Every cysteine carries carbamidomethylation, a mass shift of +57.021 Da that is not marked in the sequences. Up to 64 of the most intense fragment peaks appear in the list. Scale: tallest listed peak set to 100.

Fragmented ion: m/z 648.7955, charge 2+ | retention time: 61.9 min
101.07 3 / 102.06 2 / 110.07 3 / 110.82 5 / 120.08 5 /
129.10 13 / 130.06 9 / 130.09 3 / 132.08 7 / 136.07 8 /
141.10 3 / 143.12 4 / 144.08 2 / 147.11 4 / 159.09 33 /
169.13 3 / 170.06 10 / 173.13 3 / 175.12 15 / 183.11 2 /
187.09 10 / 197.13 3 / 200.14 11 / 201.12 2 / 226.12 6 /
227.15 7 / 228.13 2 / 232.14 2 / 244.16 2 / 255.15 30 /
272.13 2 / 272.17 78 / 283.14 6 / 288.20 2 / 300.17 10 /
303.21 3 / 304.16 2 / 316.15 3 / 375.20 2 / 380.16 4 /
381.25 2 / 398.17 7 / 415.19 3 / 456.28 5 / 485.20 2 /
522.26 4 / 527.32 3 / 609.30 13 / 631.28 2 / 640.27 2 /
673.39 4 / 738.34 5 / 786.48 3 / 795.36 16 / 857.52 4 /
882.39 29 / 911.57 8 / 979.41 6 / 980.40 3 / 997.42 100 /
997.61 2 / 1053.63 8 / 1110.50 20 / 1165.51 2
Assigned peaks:
175.12  y1
304.16  y2
375.20  y3
522.26  y4
609.30  y5
738.34  y6
795.36  y7
882.39  y8
997.42  y9
1110.50  y10
300.17  b2
415.19  b3
979.41  y9-18
980.40  y9-17
272.17  a2
640.27  prec-17^2
316.15  internal IDS
102.06  imm. E
120.08  imm. F
159.09  imm. W
Best hit: WIDSGESFAER
Certainty: near certain
Modifications: none
Formula: C57H81N15O20
Calculated mass: 1295.5782 Da
Mass error: -1.4 ppm
Explained intensity: 61%
Protein: Uncharacterized protein (AXG93_2318s1180, A0A176VQ02)
Organism: Marchantia polymorpha
Neutral mass: 1295.576 Da

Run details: This one is from Marchantia polymorpha. The sample: run type: fraction series; material: thallus with rhizoids; pooled conditions: Tak-1, Tak-2, Mpfer-1, Mpmri-1; extract: strong cation exchange fractionation; fraction: SCX fraction 7. Digestion was done with trypsin. For these measurements the instrument was Q Exactive Plus and fragmentation was done by HCD.